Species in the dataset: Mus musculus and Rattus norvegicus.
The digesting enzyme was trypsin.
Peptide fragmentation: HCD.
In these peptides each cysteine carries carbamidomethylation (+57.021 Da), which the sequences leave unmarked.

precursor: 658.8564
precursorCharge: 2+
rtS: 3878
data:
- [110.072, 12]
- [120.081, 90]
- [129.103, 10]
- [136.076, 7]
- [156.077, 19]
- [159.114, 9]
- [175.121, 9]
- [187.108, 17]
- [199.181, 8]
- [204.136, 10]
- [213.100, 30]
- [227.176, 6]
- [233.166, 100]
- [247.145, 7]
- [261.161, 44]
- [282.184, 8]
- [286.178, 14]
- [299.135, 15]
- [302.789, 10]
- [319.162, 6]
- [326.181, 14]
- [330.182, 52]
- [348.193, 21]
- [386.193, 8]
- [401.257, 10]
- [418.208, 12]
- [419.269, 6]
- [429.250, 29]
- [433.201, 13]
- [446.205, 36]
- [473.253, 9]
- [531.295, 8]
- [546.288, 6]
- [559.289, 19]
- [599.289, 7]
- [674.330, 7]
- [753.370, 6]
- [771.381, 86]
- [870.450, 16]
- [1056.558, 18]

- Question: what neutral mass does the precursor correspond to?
  The expression (m/z − 1.00728) × 2 evaluates to 1315.698 Da.

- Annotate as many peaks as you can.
  233.166 is a(2), 120.081 is imm. F, 771.381 is y(7), 330.182 is b(3)-H2O, 261.161 is b(2), 446.205 is PSNF internal, 213.100 is y(2), 429.250 is b(4)-H2O, 348.193 is b(3), 559.289 is PSNFI internal, 156.077 is y(1), 1056.558 is y(10), 187.108 is SV internal, 870.450 is y(8), 299.135 is PSN internal, 286.178 is SVV internal, 326.181 is y(3), 110.072 is imm. H, 473.253 is y(4), 159.114 is SV-CO internal, 386.193 is y(7) 2+, 674.330 is y(6), 753.370 is y(7)-H2O

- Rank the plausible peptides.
  FISVVPSNFIGH
Match probability: 99%

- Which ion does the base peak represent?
  That peak, m/z 233.166, is a(2): the first 2 residues (FI), charge 1+, minus CO.

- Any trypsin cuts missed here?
  No site was missed.

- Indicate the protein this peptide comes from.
  Neurexin-2 (Nrxn2, E9Q7X7, Mus musculus), residues 870 to 881; the same sequence is also encoded elsewhere (other genes: 3).

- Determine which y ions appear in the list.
  y1, y2, y3, y4, y6, y7, y8 and y10.